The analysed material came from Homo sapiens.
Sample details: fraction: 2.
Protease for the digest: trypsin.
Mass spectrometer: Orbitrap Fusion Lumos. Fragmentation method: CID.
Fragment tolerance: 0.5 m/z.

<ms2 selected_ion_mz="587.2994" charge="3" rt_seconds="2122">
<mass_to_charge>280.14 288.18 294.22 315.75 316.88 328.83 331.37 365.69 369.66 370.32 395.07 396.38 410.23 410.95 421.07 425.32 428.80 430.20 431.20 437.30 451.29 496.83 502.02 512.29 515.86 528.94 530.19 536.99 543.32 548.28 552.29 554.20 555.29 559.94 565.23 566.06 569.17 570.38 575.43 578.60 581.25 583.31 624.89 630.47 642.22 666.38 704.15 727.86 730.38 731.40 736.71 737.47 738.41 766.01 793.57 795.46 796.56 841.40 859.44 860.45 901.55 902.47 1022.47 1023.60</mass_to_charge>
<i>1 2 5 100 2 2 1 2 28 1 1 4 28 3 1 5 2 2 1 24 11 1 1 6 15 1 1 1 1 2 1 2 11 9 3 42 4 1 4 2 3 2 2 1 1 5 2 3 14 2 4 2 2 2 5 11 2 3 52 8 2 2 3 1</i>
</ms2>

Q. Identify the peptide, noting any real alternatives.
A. (+229.16)-K(+229.16)C(+47.98)YEM(+15.99)ASHLR (0.90)

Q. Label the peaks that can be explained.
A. 288.18 [y2+], 425.32 [y3+], 512.29 [y4+], 583.31 [y5+], 730.38 [y6+], 365.69 [y6++], 859.44 [y7+], 430.20 [y7++], 1022.47 [y8+], 294.22 [b1++], 738.41 [b2+], 369.66 [b2++], 901.55 [b3+], 451.29 [b3++], 515.86 [b4++], 793.57 [b9++], 841.40 [y7-H2O+], 731.40 [y6+ M+1], 860.45 [y7+ M+1], 1023.60 [y8+ M+1]

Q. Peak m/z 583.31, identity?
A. The ion observed at m/z 583.31 is y5+. It represents the last 5 residues (ASHLR), charge 1+.

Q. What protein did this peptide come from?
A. Profilin-1 (PFN1, P07737), residues 127 to 136.

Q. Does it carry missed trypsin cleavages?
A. The number of missed sites is 1: after K1.